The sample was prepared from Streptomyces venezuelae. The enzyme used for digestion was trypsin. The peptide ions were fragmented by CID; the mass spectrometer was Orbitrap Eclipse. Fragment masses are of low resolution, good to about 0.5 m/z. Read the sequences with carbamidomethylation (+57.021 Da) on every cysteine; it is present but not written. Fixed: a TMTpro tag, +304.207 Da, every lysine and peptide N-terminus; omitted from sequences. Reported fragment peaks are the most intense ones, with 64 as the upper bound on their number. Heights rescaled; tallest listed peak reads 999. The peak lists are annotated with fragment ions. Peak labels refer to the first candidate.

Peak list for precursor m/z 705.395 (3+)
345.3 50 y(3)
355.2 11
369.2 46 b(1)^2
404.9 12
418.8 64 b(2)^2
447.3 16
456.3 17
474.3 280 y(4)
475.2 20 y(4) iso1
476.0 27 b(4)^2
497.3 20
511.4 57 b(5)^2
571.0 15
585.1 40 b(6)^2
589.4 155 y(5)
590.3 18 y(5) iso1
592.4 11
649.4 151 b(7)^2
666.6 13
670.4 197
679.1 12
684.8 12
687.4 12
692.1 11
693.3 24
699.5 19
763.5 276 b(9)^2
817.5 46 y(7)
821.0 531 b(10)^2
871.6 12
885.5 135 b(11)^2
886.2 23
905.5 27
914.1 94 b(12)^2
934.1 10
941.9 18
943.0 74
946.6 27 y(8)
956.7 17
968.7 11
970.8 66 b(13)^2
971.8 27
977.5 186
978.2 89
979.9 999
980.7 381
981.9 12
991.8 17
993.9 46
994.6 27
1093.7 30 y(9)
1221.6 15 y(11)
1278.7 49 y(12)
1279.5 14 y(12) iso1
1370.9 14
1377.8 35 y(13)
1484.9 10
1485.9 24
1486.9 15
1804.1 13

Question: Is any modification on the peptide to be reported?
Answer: Modifications to report: none.

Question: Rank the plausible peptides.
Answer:
#1 KVGGAFEIDDEGIR (almost certain)

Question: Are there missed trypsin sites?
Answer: Missed cleavages: 1; C-terminal to K1.

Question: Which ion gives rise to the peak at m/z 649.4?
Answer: That peak, m/z 649.4, is b(7)^2: the first 7 residues (KVGGAFE), charge 2+.

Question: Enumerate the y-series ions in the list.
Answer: y3, y4, y5, y7, y8, y9, y11, y12 and y13.

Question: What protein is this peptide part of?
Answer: UDP-N-acetylglucosamine 1-carboxyvinyltransferase (murA, A0A5P2BCN2), residues 277 to 290.